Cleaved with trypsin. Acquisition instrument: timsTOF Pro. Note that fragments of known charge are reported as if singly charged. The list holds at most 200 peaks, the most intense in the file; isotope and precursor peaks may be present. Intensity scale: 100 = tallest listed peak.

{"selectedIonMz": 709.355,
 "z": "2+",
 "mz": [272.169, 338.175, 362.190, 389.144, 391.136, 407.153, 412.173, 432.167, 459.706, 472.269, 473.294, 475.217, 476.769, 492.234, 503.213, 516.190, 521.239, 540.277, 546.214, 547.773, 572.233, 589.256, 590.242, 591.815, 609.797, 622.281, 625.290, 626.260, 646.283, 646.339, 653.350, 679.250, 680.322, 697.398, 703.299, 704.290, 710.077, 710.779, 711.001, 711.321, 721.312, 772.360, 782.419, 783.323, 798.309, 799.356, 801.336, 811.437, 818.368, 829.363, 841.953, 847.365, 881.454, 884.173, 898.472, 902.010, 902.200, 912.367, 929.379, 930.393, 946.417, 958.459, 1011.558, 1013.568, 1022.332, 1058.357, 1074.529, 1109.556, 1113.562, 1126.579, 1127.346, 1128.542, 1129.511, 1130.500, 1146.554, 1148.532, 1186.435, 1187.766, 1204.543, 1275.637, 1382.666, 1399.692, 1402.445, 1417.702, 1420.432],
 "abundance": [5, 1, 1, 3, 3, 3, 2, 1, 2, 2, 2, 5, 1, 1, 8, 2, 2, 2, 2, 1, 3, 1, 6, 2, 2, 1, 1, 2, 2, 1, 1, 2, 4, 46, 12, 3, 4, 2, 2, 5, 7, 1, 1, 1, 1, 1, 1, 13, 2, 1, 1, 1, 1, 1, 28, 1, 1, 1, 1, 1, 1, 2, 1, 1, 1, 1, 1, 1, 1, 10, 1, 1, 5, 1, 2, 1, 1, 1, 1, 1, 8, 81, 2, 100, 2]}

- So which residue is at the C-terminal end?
  Arginine, i.e. R.

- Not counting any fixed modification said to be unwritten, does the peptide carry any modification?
  Yes, this peptide carries lactylation on K9.

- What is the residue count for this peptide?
  Peptide length = 11 residues.

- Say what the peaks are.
  272.169  y2
389.144  b3-H2O
407.153  b3
503.213  b4-NH3
540.277  int NPQK[+72.0211]
589.256  b5-H2O
590.242  b5-NH3
697.398  y5
703.299  b6-H2O
704.290  b6-NH3
721.312  b6
801.336  b7-NH3
811.437  y6
818.368  b7
881.454  y7-NH3
898.472  y7
929.379  b8-NH3
946.417  b8
1011.558  y8
1109.556  y9-NH3
1126.579  y9
1128.542  b9-H2O
1129.511  b9-NH3
1146.554  b9
1417.702  precursor

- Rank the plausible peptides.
  #1 QYDISNPQK[+72.0211]PR, fairly confident

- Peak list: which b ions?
  b3, b6, b7, b8 and b9.

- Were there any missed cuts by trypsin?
  None.

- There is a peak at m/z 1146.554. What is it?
  That's b9 at m/z 1146.554, in other words the first 9 residues (QYDISNPQK), charge 1+.

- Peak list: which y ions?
  y2, y5, y6, y7, y8 and y9.